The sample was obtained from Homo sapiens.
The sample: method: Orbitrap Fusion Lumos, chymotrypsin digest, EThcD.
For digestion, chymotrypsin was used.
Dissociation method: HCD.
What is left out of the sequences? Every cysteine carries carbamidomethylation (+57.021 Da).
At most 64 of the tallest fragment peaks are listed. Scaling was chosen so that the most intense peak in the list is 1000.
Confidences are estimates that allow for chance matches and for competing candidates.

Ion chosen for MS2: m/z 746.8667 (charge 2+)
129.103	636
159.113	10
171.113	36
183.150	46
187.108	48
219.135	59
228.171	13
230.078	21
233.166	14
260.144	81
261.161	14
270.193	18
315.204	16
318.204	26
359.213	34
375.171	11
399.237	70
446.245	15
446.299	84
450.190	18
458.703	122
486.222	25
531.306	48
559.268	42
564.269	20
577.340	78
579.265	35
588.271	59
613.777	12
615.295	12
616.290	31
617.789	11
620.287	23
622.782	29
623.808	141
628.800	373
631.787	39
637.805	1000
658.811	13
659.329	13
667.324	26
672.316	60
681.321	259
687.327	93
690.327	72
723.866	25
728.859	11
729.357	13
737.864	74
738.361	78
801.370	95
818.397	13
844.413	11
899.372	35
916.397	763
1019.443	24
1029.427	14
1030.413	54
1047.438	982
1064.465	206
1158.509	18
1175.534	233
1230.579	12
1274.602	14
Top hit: RLECGANDMKVSL
Confidence: 0.99
Not ruled out: none in contention
PTMs: only the fixed ones
Elemental formula: C60H105N19O21S2
Precursor error: +1.0 ppm
Protein match: Uromodulin (UMOD, P07911)
Measured neutral mass: 1491.719 Da
Termini: one end was not made by the enzyme
Residues the ladder does not order: R1-L2
Peak annotations:
VS-CO internal	159.113
VS internal	187.108
y2	219.135
KV internal	228.171
ND internal	230.078
MK internal	260.144
b2	270.193
KVS internal	315.204
y3	318.204
MKV internal	359.213
DMK internal	375.171
b3	399.237
MKVS internal	446.245
y4	446.299
b8-NH3^2	450.190
b8^2	458.703
b4	559.268
y5	577.340
b10-H2O^2	579.265
b10^2	588.271
b5	616.290
b11-H2O^2	628.800
b11^2	637.805
a6	659.329
b12-H2O^2	672.316
b12^2	681.321
b6	687.327
p-H2O^2	737.864
p-NH3^2	738.361
b7	801.370
b8-NH3	899.372
b8	916.397
a9	1019.443
b9-H2O	1029.427
b9-NH3	1030.413
b9	1047.438
b10-NH3	1158.509
b10	1175.534
b11	1274.602